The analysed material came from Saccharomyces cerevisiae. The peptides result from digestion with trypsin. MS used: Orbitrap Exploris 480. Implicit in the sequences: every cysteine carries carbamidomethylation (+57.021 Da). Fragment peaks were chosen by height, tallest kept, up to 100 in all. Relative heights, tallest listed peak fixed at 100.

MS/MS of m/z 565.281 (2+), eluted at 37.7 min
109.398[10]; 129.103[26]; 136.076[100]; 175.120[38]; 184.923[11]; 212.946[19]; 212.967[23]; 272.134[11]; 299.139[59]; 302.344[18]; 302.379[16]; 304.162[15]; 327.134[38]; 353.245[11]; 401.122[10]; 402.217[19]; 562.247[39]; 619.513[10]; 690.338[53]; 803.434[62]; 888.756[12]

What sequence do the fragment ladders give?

The neutral mass is 1128.547 Da for the 2+ precursor at m/z 565.281.

The y ladder begins at 19.018 (water plus a proton) and is read from the C-terminus:
y1 175.120: +156.102 = R
y2 304.162: +129.042 = E
y4 562.247: +258.085 = maybe E + E
y5 690.338: +128.091 = K
Step from the final y ion to the whole peptide (MH+): 439.22 = a gap of unknown composition

Partial sequence: [439.22 Da]K[258.085 Da]ER.

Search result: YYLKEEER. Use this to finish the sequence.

439.22 Da is YYL, whose residues add up to 439.211.
258.085 Da is EE, whose residues add up to 258.085.
The peptide's calculated mass is 1128.545 Da.

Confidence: very high, 99%
Ion assignments: 136.08 imm(Y) | 299.14 a2 | 690.34 y5 | 562.25 y4 | 327.13 b2 | 175.12 y1 | 402.22 y6²⁺ | 304.16 y2